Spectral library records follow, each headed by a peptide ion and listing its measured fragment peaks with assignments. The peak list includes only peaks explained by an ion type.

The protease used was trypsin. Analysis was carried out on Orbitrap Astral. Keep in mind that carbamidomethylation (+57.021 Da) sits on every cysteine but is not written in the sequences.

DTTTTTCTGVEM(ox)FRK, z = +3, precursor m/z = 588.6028
129.102 18 <y1-H2O>
130.086 23 <y1-NH3>
147.112 18 <y1>
157.097 22 <int GV>
175.107 48 <int TT-CO>
185.092 36 <int TT-H2O>
189.087 100 <a2>
199.071 32 <b2-H2O>
203.102 35 <int TT>
217.081 67 <b2>
300.119 52 <b3-H2O>
572.266 28 <y9(2+)>
622.790 57 <y10(2+)>
662.364 20 <y5-CH4SO>
673.314 54 <y11(2+)>
691.840 16 <y12-CH4SO(2+)>
692.340 17 <y12-CH4SO(2+) 13C>
723.838 69 <y12(2+)>
726.359 37 <y5>
774.361 54 <y13(2+)>
818.451 19 <y7-CH4SO>
882.448 20 <y7>
919.498 16 <y8-CH4SO>
983.498 23 <y8>
1143.528 19 <y9>
Confidence: 99%